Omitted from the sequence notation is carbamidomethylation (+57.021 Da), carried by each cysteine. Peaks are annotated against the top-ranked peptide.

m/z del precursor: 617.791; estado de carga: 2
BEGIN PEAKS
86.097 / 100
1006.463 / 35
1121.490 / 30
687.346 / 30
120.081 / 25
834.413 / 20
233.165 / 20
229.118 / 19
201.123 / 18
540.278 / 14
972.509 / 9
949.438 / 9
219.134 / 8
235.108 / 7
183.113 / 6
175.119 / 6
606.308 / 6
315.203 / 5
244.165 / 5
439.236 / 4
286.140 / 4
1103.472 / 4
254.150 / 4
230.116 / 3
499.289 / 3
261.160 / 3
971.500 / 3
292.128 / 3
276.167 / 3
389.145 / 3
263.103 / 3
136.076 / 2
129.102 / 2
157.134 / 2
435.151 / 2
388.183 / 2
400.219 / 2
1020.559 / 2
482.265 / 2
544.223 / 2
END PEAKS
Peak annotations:
86.097  imm(L/I)
120.081  imm(F)
136.076  imm(Y)
175.119  y1
201.123  a2
229.118  b2
235.108  int. N[+0.9840]F-CO
263.103  int. N[+0.9840]F
276.167  y2
286.140  b3
435.151  int. DGN[+0.9840]F
540.278  y4
687.346  y5
834.413  y6
949.438  y7
1006.463  y8
1103.472  y9-H2O
1121.490  y9
Peptide candidates:
1) IDGN[+0.9840]FFTYTR (prob. 99%)
Modifications: deamidation on N4; Formula: C57H79N13O18; Monoisotopic mass: 1233.5666 Da; Intensity explained: 76%; Bond coverage: 8 of 9; Organism: Homo sapiens; Precursor neutral mass: 1233.567 Da; Order not shown by the fragments: T7-Y8

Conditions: The sample was sourced from Homo sapiens. Recorded for this sample: run type: fraction series; strain: Hep3B; material: cells; health: hepatocellular carcinoma; method: Q Exactive, data-dependent LC-MS/MS; fraction: fraction 7. The method of fragmentation was HCD.